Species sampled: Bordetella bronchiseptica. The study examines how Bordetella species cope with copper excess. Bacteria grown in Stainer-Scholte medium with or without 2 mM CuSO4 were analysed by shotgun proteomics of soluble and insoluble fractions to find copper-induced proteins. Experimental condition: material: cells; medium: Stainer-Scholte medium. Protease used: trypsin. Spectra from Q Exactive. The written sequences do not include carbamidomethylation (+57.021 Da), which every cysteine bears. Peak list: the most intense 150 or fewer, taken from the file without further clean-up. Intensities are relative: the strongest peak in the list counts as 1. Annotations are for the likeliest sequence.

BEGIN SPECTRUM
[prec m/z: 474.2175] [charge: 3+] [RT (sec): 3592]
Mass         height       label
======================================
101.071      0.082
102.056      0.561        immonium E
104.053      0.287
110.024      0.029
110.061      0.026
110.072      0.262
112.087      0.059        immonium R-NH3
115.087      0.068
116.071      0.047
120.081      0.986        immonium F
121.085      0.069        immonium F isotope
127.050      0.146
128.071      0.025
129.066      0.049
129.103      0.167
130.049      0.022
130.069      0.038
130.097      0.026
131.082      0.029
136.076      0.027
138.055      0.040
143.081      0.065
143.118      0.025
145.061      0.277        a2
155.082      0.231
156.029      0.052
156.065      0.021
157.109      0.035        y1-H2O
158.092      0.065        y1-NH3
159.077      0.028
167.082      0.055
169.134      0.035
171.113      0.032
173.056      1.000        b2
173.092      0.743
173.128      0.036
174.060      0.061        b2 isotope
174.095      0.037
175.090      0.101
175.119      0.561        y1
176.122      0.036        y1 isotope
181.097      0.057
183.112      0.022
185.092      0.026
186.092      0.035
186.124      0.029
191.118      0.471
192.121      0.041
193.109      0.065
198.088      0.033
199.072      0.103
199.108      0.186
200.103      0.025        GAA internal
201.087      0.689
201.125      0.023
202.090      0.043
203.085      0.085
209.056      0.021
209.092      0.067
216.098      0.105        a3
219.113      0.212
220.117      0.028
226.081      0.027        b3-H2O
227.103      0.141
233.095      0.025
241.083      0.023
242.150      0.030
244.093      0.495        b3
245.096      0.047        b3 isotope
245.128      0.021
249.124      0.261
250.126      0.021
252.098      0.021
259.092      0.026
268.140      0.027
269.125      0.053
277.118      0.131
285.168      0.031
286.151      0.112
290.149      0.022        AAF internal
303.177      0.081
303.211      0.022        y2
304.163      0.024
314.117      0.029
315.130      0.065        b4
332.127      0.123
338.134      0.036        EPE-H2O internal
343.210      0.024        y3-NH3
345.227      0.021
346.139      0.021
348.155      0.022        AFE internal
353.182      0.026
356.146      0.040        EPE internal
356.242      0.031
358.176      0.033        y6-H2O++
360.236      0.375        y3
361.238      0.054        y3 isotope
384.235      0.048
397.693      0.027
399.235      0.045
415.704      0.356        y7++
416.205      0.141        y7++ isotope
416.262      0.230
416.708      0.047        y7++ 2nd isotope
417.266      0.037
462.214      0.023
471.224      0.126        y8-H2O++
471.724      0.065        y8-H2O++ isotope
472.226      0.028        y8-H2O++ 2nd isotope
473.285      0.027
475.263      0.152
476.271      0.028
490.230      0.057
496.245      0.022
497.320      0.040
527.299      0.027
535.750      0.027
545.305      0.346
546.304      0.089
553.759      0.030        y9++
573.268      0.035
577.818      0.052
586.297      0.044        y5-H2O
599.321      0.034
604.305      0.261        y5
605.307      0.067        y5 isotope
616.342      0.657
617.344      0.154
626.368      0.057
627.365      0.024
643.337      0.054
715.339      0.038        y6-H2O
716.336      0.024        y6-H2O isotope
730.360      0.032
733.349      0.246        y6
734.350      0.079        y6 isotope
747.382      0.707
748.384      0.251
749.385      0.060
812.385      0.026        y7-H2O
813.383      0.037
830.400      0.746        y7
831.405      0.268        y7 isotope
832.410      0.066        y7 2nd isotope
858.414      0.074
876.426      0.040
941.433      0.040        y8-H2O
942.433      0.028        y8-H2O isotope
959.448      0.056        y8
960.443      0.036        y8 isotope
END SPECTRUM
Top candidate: DGAAFEPEEDGKR
Estimated confidence: very high
Modified residues: none | Chemical formula: C59H89N17O24 | Precursor mass error: +2.8 ppm | Matched intensity: 45% | Backbone bonds with an ion: 10 of 12 | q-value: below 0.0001 | Organism: Bordetella bronchiseptica | Observed mass: 1419.631 Da | Order taken from the database: D1-G2, E9-D10